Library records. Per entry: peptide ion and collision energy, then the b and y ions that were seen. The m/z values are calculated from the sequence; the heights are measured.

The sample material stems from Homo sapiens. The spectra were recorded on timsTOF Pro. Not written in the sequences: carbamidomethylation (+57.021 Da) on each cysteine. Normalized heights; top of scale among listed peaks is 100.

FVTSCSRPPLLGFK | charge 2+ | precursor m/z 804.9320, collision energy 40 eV
247.1441: 35% [b2]
294.1812: 49% [y2]
348.1918: 6% [b3]
351.2027: 92% [y3]
435.2238: 39% [b4]
464.2867: 24% [y4]
595.2545: 17% [b5]
674.4236: 8% [y6]
682.2865: 26% [b6]
771.4763: 100% [y7]
838.3876: 58% [b7]
927.5775: 8% [y8]
935.4404: 7% [b8]
1014.6095: 14% [y9]
1145.5771: 34% [b10]
1174.6401: 8% [y10]
1258.6613: 16% [b11]
1261.6721: 21% [y11]
1315.6827: 30% [b12]
1362.7198: 30% [y12]
1461.7882: 29% [y13]

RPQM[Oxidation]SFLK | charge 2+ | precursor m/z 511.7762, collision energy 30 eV
254.1611: 33% [b2]
260.1969: 6% [y2]
382.2197: 74% [b3]
494.2973: 21% [y4]
529.2551: 23% [b4]
616.2872: 100% [b5]
763.3556: 62% [b6]
866.4440: 25% [y7]
876.4396: 51% [b7]

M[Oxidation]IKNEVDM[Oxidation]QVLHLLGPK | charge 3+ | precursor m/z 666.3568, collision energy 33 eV
244.1656: 30% [y2]
261.1267: 56% [b2]
301.1870: 55% [y3]
332.7107: 80% [y6²⁺]
414.2711: 59% [y4]
438.7869: 65% [y8²⁺]
497.2226: 54% [b8²⁺]
503.2646: 82% [b4]
527.3552: 42% [y5]
576.3339: 43% [y10²⁺]
610.7861: 52% [b10²⁺]
632.3073: 57% [b5]
633.8474: 67% [y11²⁺]
664.4141: 92% [y6]
667.3282: 100% [b11²⁺]
683.3816: 39% [y12²⁺]
731.3756: 9% [b6]
777.4981: 78% [y7]
792.3997: 93% [b13²⁺]
804.9243: 60% [y14²⁺]
846.4026: 43% [b7]
868.9718: 46% [y15²⁺]
876.5665: 47% [y8]
925.5139: 40% [y16²⁺]
993.4380: 9% [b8]
1004.6251: 41% [y9]
1121.4966: 29% [b9]
1266.6875: 47% [y11]
1365.7559: 24% [y12]

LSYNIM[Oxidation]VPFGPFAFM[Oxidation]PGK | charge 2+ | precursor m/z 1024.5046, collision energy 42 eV
301.1870: 40% [y3]
448.2224: 100% [y4]
478.2296: 59% [b4]
591.3137: 15% [b5]
595.2908: 52% [y5]
738.3491: 59% [b6]
837.4175: 67% [b7]
910.4492: 15% [y8]
967.4706: 29% [y9]
1081.5387: 66% [b9]
1114.5391: 95% [y10]
1211.5918: 74% [y11]
1310.6602: 33% [y12]
1382.6813: 52% [b12]

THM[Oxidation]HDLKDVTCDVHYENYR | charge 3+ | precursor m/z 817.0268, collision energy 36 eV
239.1139: 35% [b2]
338.1823: 54% [y2]
386.1493: 62% [b3]
440.2107: 85% [b7²⁺]
441.1987: 100% [y6²⁺]
452.2252: 31% [y3]
490.7329: 89% [y7²⁺]
497.7242: 47% [b8²⁺]
523.2082: 54% [b4]
547.2584: 44% [b9²⁺]
581.2678: 73% [y4]
597.7822: 35% [b10²⁺]
628.2617: 37% [y9²⁺]
638.2351: 45% [b5]
678.7855: 53% [y10²⁺]
728.3197: 28% [y11²⁺]
735.3110: 57% [b12²⁺]
744.3311: 35% [y5]
751.3192: 29% [b6]
784.8452: 16% [b13²⁺]
785.8332: 77% [y12²⁺]
849.8807: 63% [y13²⁺]
879.4141: 19% [b7]
881.3900: 60% [y6]
906.4227: 83% [y14²⁺]
934.9064: 29% [b15²⁺]
963.9362: 31% [y15²⁺]
980.4584: 27% [y7]
994.4411: 28% [b8]
999.4277: 40% [b16²⁺]
1032.4656: 9% [y16²⁺]
1093.5095: 14% [b9]
1095.4854: 7% [y8]
1105.9833: 29% [y17²⁺]
1137.9808: 36% [b18²⁺]
1194.5571: 17% [b10]
1356.5637: 17% [y10]

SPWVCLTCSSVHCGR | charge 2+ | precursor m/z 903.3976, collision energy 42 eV
232.1404: 11% [y2]
371.1714: 50% [b3]
392.1711: 46% [y3]
470.2398: 100% [b4]
529.2300: 69% [y4]
628.2984: 38% [y5]
630.2704: 66% [b5]
715.3304: 27% [y6]
743.3545: 34% [b6]
802.3624: 28% [y7]
844.4022: 11% [b7]
962.3931: 37% [y8]
1004.4329: 21% [b8]
1063.4408: 20% [y9]
1091.4648: 16% [b9]
1176.5248: 13% [y10]
1277.5653: 8% [b11]
1336.5555: 31% [y11]
1414.6243: 4% [b12]
1435.6239: 19% [y12]
1621.7032: 16% [y13]

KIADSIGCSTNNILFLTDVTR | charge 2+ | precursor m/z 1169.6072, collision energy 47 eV
313.2234: 75% [b3]
375.2350: 72% [y3]
428.2504: 45% [b4]
490.2620: 42% [y4]
591.3097: 78% [y5]
628.3665: 77% [b6]
704.3937: 100% [y6]
964.5462: 91% [y8]
1261.5841: 42% [b12]